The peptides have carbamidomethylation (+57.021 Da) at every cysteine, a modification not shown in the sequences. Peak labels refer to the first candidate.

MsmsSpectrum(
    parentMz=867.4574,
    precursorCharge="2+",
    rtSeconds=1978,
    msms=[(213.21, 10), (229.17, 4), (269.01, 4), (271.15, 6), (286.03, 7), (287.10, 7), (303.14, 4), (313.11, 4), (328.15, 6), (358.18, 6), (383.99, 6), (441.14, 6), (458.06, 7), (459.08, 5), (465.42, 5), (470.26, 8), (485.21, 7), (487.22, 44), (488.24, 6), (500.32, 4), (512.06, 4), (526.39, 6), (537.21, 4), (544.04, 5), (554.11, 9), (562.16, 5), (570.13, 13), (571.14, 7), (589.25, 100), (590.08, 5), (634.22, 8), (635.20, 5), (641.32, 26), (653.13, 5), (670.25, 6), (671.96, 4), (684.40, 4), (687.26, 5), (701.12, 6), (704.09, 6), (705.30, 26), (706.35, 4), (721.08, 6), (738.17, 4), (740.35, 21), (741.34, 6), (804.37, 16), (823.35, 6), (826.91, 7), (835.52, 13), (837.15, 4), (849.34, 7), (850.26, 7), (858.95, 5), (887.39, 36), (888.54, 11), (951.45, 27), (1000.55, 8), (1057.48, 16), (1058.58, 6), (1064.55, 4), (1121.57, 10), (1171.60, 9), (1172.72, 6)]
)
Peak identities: y2 at 303.14, y4 at 487.22, y5 at 634.22, y6 at 705.30, y7 at 804.37, y8 at 951.45, y9 at 1064.55, y10 at 1121.57, b2 at 213.21, b3 at 328.15, b7 at 670.25, y2-NH3 at 286.03, y4-NH3 at 470.26, y6-H2O at 687.26, y4 M+1 at 488.24, y6 M+1 at 706.35
Leading candidate: VIDGNNGLFVAM(ox)PSKR - 99%
Elemental formula: C75H124N22O23S
Calculated mass: 1732.8930 Da
Bond coverage: 10 of 15
Source protein: Putative septation protein SpoVG (spoVG, P28015)
Location: 36-51
Species: Bacillus subtilis
Order taken from the database: V1-I2, G4-N6, P13-S14, K15-R16

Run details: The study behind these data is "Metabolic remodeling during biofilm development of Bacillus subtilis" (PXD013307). Sample organism: Bacillus subtilis subsp. subtilis NCIB 3610 = ATCC 6051 = DSM 10. Experimental condition: strain: NCIB 3610; material: pellicle biofilm cells; time: 28 h. Proteolysis: trypsin. Fragmentation | HCD. The fragment scans are low resolution (about ±0.5 m/z).